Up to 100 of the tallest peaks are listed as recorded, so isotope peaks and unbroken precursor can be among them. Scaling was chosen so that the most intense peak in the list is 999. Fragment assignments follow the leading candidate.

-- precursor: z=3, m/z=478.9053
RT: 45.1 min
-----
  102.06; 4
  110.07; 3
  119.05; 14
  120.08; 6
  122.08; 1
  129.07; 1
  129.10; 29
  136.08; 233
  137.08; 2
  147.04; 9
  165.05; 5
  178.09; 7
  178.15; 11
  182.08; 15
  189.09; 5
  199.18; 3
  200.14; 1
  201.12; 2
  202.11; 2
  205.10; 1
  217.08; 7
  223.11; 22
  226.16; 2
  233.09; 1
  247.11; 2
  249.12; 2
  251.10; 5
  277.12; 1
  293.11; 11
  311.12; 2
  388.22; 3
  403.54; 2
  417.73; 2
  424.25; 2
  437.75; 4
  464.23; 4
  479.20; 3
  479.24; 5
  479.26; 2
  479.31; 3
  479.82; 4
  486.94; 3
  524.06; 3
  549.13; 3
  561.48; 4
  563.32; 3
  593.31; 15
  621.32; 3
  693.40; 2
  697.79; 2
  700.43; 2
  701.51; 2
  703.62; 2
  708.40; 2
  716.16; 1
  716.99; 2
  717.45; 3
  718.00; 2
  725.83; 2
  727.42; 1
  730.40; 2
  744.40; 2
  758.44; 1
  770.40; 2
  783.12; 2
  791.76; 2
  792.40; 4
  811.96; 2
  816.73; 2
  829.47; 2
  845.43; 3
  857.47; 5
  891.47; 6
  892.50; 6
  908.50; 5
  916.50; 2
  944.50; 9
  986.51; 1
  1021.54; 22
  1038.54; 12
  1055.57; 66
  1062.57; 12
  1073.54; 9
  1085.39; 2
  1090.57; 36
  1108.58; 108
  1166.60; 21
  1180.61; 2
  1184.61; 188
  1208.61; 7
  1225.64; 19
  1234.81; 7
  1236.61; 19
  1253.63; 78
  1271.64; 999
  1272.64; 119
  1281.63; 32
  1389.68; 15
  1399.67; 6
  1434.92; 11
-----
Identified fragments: immonium E at 102.06, immonium F at 120.08, immonium Y at 136.08, immonium Y isotope at 137.08, y1 at 182.08, int SE-CO at 189.09, int SE at 217.08, a2 at 223.11, b2-H2O at 233.09, int EF-CO at 249.12, b2 at 251.10, int EF at 277.12, y2-H2O at 293.11, y2 at 311.12, y6-NH3 at 792.40, y7-NH3 at 891.47, y7 at 908.50, y8-NH3 at 1038.54, y8 at 1055.57, y9-H2O at 1166.60, y9 at 1184.61, a10 at 1225.64, b10-NH3 at 1236.61, b10 at 1253.63, y10 at 1271.64, y10 isotope at 1272.64
Shortlist:
1) YSEFVRRSVEY, very likely, 90%
Molecular formula: C65H95N17O20
Monoisotopic mass: 1433.6939 Da
Bond coverage: 6 of 10
Protein's organism: Homo sapiens
Neutral mass: 1433.694 Da

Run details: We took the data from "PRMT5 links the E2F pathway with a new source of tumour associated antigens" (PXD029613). Source species: Homo sapiens. Experimental condition: strain: HCT116; material: colon cancer cells. There was no protease digestion in this experiment. MS/MS acquired on Orbitrap Fusion Lumos.